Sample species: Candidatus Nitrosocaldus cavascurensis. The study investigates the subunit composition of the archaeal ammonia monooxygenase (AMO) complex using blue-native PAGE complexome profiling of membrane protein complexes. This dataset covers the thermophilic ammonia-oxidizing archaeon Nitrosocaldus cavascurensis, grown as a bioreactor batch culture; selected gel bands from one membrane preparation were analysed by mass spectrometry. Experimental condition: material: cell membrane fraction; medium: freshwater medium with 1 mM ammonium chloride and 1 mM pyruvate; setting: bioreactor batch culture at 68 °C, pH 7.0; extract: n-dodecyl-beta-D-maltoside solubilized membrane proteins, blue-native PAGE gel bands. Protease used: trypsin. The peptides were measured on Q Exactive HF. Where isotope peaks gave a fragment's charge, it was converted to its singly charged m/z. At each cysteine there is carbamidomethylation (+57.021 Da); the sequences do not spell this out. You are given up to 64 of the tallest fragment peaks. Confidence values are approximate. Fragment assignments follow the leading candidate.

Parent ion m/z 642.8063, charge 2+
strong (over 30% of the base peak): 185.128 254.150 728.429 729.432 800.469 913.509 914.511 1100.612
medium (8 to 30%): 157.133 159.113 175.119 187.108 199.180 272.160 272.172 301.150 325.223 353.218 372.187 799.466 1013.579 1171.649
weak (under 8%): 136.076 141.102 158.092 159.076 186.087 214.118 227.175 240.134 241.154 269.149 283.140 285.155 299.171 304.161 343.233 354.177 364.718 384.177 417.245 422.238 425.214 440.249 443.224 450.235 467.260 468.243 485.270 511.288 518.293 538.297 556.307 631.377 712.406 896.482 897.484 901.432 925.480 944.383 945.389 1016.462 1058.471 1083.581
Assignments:
y1	175.119
y2	272.172
y6(2+)	372.187
y8	901.432
y9	1016.462
b2	269.149
b3	384.177
y1-NH3	158.092
a2	241.154
Rank 1: (+26.02)-IEDSALNEDPR [unlikely]
Neutral mass: 1283.598 Da